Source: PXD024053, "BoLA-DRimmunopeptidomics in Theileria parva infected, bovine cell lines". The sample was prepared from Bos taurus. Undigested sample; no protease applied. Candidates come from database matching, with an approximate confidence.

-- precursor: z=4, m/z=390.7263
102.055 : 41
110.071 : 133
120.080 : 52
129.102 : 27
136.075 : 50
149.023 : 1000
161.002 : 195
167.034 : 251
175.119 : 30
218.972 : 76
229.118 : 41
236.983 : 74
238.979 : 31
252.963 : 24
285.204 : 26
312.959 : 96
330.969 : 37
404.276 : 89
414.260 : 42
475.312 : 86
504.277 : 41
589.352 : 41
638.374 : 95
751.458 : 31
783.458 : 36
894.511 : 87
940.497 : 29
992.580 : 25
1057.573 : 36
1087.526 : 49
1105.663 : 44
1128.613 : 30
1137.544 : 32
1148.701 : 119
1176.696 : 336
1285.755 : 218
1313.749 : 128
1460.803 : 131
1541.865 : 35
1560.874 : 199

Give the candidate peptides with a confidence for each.
1) RKFAYLGRLAHEV - secure

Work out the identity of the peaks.
894.511 y8; 1057.573 y9; 1128.613 y10; 285.204 b2; 992.580 b8; 1105.663 b9; 1176.696 b10; 1313.749 b11; 229.118 y2-H2O; 414.260 b3-H2O; 404.276 a3; 1148.701 a10; 1285.755 a11; 102.055 immonium E; 110.071 immonium H; 120.080 immonium F; 136.075 immonium Y

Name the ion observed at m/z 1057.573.
The ion observed at m/z 1057.573 is y9. It represents the last 9 residues (YLGRLAHEV), charge 1+.

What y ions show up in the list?
y8, y9 and y10.